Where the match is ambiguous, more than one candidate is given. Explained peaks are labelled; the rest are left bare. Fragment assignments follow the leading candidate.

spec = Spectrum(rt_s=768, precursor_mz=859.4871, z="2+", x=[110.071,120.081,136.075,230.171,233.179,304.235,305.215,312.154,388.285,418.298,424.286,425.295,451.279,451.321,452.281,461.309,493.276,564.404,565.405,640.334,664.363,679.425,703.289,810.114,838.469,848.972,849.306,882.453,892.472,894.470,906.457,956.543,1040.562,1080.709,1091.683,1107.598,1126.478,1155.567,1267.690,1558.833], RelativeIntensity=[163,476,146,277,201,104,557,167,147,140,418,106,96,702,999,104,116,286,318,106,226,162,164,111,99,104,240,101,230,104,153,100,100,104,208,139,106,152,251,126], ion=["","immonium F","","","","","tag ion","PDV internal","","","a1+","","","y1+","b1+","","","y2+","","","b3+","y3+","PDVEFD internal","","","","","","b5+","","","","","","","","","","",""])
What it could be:
#1 (+304.21)-FPDVEFDIK(+304.21) (secure)
Calculated mass: 1716.9584 Da
Precursor error: +0.7 ppm
Explained intensity: 51%
Cleavages seen: 6 of 8
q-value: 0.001
Observed mass: 1716.960 Da

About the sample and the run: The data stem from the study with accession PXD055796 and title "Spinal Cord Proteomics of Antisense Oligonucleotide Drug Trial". This sample is of Homo sapiens origin. Recorded for this sample: run type: fraction series; material: spinal cord tissue; extract: high-pH reversed-phase peptide fraction; fraction: 87. Digestion was done with trypsin. The measurements used Orbitrap Astral as the mass spectrometer and HCD for fragmentation.